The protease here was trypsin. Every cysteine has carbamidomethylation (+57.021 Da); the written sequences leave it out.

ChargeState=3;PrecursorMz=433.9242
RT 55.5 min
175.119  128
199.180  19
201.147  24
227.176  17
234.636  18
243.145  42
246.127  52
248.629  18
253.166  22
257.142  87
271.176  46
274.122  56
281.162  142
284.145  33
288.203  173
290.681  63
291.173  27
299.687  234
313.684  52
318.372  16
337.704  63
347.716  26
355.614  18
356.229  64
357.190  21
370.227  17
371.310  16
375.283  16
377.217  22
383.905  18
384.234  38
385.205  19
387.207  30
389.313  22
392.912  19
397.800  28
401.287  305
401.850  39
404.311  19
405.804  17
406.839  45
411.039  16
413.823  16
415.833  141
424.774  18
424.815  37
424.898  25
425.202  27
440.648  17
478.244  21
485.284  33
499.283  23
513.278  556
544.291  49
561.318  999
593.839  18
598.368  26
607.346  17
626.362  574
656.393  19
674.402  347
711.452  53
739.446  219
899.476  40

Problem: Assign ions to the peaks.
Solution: 561.318 y4, 626.362 b5, 513.278 b4, 674.402 y5, 401.287 y3, 739.446 b6, 288.203 y2, 281.162 y4^2+, 175.119 y1, 257.142 b4^2+, 337.704 y5^2+, 274.122 LC internal, 711.452 a6, 246.127 LC-CO internal, 313.684 b5^2+, 544.291 y4-NH3, 271.176 y2-NH3, 899.476 b7, 384.234 b3, 485.284 a4, 387.207 LLC internal, 598.368 a5, 201.147 y3^2+, 253.166 b2-NH3, 199.180 LL-CO internal, 593.839 y9^2+, 248.629 b4-NH3^2+, 227.176 LL internal, 370.227 b6^2+

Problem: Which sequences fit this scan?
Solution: LRNELLCLLR - 99%

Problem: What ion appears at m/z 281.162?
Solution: The ion y4^2+ gives the peak at m/z 281.162; it corresponds to the last 4 residues (CLLR), charge 2+.